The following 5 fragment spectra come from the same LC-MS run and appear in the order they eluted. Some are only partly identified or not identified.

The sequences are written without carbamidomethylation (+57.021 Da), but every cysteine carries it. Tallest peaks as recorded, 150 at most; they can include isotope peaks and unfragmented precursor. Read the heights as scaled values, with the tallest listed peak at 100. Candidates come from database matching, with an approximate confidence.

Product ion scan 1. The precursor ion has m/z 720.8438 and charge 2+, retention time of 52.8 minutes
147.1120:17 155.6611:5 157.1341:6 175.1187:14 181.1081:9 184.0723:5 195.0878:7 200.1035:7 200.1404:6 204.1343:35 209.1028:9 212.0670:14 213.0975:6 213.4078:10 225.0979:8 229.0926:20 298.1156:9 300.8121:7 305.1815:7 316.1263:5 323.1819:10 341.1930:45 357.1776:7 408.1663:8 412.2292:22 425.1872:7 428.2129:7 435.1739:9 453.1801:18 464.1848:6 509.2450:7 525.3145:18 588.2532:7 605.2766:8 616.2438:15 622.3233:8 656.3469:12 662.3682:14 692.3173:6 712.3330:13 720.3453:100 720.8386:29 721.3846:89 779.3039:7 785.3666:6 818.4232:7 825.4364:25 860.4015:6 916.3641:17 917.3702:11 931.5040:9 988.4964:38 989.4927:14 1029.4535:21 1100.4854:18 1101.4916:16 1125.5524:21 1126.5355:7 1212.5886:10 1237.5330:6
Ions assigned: 147.1120 y1 +K; 204.1343 y2 +G; 341.1930 y3 +H; 412.2292 y4 +A; 525.3145 y5 +L; 662.3682 y6 +H; 825.4364 y7 +Y; 988.4964 y8 +Y; 1125.5524 y9 +H; 1212.5886 y10 +S; 229.0926 b2 +NN; 316.1263 b3 +S; 453.1801 b4 +H; 616.2438 b5 +Y; 779.3039 b6 +Y; 916.3641 b7 +H; 1029.4535 b8 +L; 1100.4854 b9 +A; 1237.5330 b10 +H; 323.1819 y6-NH3^2+; 212.0670 b2-NH3; 298.1156 b3-H2O; 435.1739 b4-H2O; 425.1872 a4; 588.2532 a5; 712.3330 precursor-NH3^2+; 720.8386 precursor^2+; 181.1081 int. AH-CO; 195.0878 int. HG; 209.1028 int. AH; 225.0979 int. SH; 917.3702 b7 M+1; 989.4927 y8 M+1; 1101.4916 b9 M+1
Match: NNSHYYHLAHGK (99%)
Calculated mass: 1439.6694 Da | Share of listed intensity explained: 60% | Specificity: one end was not made by the enzyme | Residues whose order the peaks leave open: none

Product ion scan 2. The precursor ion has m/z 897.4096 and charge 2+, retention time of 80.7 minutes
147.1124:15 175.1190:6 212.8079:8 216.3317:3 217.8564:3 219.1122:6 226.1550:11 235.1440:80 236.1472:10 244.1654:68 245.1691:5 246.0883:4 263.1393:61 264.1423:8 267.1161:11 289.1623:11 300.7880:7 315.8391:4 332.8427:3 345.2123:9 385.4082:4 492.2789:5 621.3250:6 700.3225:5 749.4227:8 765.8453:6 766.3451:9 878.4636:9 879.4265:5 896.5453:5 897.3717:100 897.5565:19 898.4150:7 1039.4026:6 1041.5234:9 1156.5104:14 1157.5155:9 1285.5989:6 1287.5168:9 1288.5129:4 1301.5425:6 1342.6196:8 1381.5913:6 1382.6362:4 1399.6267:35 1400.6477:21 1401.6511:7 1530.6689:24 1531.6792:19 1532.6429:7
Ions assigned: 147.1124 y1 +K; 244.1654 y2 +P; 345.2123 y3 +T; 492.2789 y4 +F; 621.3250 y5 +E; 749.4227 y6 +K; 878.4636 y7 +E; 1041.5234 y8 +Y; 1285.5989 y10 +ED; 1342.6196 y11 +G; 1399.6267 y12 +G; 700.3225 y12^2+; 1530.6689 y13 +M; 765.8453 y13^2+; 263.1393 b2 +VY; 1301.5425 b11; 226.1550 y2-H2O; 1382.6362 y12-NH3; 1532.6429 b13-NH3; 235.1440 a2; 236.1472 a2 M+1; 245.1691 y2 M+1; 264.1423 b2 M+1; 766.3451 y13^2+ M+1; 1531.6792 y13 M+1
Match: VYMGGEDYEKEFTPK picked at isotope +1 (99%)
Calculated mass: 1791.8026 Da | Share of listed intensity explained: 61% | Residues whose order the peaks leave open: V1-Y2, E6-D7

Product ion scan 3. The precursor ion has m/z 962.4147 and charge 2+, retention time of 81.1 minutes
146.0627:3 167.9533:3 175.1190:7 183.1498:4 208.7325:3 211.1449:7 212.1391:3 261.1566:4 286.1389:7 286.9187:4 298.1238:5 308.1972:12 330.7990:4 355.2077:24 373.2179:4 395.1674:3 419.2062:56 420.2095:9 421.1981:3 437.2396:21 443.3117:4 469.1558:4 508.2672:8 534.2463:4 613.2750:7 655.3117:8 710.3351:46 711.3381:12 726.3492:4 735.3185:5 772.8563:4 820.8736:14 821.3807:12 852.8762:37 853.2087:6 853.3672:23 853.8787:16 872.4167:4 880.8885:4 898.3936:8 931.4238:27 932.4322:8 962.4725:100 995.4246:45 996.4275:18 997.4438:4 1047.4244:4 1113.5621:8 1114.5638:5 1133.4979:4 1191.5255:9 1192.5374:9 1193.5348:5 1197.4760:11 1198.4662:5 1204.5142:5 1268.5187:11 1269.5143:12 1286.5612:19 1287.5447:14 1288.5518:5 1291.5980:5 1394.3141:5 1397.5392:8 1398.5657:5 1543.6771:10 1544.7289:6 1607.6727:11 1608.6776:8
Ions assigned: 175.1190 y1 +R; 419.2062 y3 +PM[+15.9949]; 735.3185 y6 +SND; 995.4246 y8 +PY; 1197.4760 y10 +SD; 1268.5187 y11 +A; 852.8762 y15^2+; 655.3117 b6; 726.3492 b7 +A; 355.2077 y3-CH4SO; 931.4238 y8-CH4SO; 1204.5142 y11-CH4SO; 298.1238 b3-H2O; 395.1674 b4-H2O; 308.1972 int. PPL; 437.2396 int. PPLE; 420.2095 y3 M+1; 932.4322 y8-CH4SO M+1; 996.4275 y8 M+1; 1269.5143 y11 M+1
Match: MSPPLEASDPYSNDPM[+15.9949]R picked at isotope +1 (95%)
Calculated mass: 1921.8186 Da | Share of listed intensity explained: 41% | Residues whose order the peaks leave open: M1-S2, P3-E6, S8-D9, P10-Y11, S12-D14, P15-M16

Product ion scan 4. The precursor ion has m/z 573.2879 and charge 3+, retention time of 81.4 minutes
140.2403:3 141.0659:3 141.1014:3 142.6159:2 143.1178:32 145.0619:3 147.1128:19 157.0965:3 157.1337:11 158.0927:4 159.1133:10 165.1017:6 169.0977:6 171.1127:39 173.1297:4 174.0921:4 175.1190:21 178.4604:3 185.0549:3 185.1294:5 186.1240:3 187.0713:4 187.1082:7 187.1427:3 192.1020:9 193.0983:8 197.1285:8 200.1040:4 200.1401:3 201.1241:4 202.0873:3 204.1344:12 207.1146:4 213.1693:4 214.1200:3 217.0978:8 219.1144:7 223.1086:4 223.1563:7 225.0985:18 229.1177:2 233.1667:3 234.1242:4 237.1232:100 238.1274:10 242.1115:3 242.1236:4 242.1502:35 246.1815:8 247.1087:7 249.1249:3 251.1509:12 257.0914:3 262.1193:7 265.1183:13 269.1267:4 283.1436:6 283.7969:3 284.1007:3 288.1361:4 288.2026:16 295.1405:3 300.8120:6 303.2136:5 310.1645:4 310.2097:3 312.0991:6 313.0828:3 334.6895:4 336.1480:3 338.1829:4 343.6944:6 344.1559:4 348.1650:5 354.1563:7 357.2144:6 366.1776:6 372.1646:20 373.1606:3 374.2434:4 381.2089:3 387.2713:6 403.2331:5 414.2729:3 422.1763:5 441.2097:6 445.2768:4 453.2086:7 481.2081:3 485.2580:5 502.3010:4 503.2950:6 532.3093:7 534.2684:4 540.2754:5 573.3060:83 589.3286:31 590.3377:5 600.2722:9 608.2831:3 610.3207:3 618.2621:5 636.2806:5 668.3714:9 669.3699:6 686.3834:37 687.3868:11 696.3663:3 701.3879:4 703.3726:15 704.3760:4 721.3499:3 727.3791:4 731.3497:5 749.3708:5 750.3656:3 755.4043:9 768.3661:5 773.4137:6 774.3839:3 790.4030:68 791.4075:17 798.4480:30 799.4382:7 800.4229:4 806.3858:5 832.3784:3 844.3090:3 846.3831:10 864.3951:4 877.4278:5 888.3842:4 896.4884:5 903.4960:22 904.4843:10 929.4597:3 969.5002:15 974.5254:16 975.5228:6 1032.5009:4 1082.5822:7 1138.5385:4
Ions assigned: 147.1128 y1 +K; 246.1815 y2 +V; 374.2434 y3 +Q; 445.2768 y4 +A; 532.3093 y5 +S; 589.3286 y6 +G; 686.3834 y7 +P; 343.6944 y7^2+; 773.4137 y8 +S; 969.5002 y10 +D[-18.0106]V; 485.2580 y10^2+; 1082.5822 y11 +I; 610.3207 y12^2+ +H; 727.3791 y14^2+ +FS; 265.1183 b2 +TY; 636.2806 b5 +FSH; 749.3708 b6 +I; 846.3831 b7 +D[-18.0106]; 357.2144 y3-NH3; 668.3714 y7-H2O; 334.6895 y7-H2O^2+; 755.4043 y8-H2O; 247.1087 b2-H2O; 481.2081 b4-H2O; 618.2621 b5-H2O; 731.3497 b6-H2O; 366.1776 b6-H2O^2+; 237.1232 a2; 608.2831 a5; 242.1115 int. SPG; 338.1829 int. SHI; 344.1559 int. GSAQ; 348.1650 int. HID[-18.0106]; 354.1563 int. FSH-H2O; 372.1646 int. FSH; 441.2097 int. PGSAQ; 540.2754 int. PGSAQV; 238.1274 a2 M+1; 669.3699 y7-H2O M+1; 687.3868 y7 M+1
Match: TYFSHID[-18.0106]VSPGSAQVK (75%); alternatively TYFSHIDVS[-18.0106]PGSAQVK (10%); alternatively another sequence or form (15%)

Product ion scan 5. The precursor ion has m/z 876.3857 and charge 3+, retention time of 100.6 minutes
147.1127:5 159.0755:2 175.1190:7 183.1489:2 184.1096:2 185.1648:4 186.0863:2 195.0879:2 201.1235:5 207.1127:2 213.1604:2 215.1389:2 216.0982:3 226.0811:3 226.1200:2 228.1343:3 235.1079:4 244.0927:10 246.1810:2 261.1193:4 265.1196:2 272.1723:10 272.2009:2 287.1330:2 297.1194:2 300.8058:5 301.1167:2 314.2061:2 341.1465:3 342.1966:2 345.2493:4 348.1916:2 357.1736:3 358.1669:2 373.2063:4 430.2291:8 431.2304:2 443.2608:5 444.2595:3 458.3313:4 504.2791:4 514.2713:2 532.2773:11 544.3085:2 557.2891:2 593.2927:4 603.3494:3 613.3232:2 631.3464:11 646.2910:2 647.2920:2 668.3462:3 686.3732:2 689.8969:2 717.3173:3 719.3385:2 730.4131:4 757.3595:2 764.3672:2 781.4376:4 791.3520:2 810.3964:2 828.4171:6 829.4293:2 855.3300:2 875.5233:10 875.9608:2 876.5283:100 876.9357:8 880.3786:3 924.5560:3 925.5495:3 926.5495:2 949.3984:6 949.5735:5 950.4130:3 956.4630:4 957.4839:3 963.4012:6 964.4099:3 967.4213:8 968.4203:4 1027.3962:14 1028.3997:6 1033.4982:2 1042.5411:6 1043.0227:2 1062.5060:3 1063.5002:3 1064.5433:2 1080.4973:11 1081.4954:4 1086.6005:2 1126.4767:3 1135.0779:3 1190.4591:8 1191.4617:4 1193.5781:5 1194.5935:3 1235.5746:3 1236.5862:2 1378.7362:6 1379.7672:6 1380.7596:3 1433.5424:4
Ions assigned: 147.1127 y1 +K; 373.2063 y3 +PE; 430.2291 y4 +G; 593.2927 y5 +Y; 1027.3962 y9; 1190.4591 y10 +Y; 1433.5424 y12 +NE; 646.2910 b5; 717.3173 b6 +A; 880.3786 b7 +Y; 967.4213 b8 +S; 1080.4973 b9 +L; 1193.5781 b10 +L; 963.4012 y9-CH4SO; 186.0863 b3-NH3^2+; 949.3984 b8-H2O; 1062.5060 b9-H2O; 791.3520 b13-H2O^2+; 314.2061 int. SLL; 357.1736 int. LNE; 431.2304 y4 M+1; 647.2920 b5 M+1; 964.4099 y9-CH4SO M+1; 968.4203 b8 M+1; 1028.3997 y9 M+1; 1063.5002 b9-H2O M+1; 1081.4954 b9 M+1; 1191.4617 y10 M+1
Match: KCVEEAYSLLNEYGDDM[+15.9949]YGPEK picked at isotope +1 (99%)
Calculated mass: 2625.1251 Da | Share of listed intensity explained: 26% | Residues whose order the peaks leave open: K1-E5, N11-E12, G14-M17, P20-E21

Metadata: Organism(s): Rattus norvegicus. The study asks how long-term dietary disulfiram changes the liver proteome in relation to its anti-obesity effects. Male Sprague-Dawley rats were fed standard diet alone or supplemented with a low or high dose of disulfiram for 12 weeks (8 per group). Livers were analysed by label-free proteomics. The sample: strain: Sprague-Dawley; material: liver; treatment: none (standard diet alone); dose: 0 mg/kg body weight; medium: standard diet; time: 12 weeks. Digested with trypsin. Peptides were fragmented with HCD and the spectra were recorded on Q Exactive.